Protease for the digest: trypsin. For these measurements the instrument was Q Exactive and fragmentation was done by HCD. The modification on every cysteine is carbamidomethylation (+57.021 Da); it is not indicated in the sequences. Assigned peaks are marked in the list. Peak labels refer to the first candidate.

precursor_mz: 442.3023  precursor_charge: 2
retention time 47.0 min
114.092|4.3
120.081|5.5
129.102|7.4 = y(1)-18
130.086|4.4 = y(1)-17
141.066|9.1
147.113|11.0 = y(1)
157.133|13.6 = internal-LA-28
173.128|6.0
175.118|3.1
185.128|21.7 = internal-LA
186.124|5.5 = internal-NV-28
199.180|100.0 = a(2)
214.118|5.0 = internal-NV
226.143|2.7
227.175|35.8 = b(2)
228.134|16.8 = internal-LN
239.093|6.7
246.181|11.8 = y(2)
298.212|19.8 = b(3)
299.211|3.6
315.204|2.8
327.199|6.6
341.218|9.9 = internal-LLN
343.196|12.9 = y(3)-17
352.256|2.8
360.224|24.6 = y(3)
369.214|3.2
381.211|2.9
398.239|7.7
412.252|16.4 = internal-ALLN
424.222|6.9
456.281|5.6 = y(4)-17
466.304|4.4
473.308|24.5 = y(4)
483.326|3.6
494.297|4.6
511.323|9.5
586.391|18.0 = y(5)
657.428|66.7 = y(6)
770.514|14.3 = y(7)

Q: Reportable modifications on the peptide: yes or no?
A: No.

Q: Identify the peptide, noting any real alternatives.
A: LLALLNVK (confidence 99%)

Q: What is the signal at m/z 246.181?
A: m/z 246.181 corresponds to y(2), i.e. the last 2 residues (VK), charge 1+.

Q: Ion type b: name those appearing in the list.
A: b2 and b3.

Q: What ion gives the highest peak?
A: The signal at m/z 199.180 corresponds to a(2), namely the first 2 residues (LL), charge 1+, minus CO.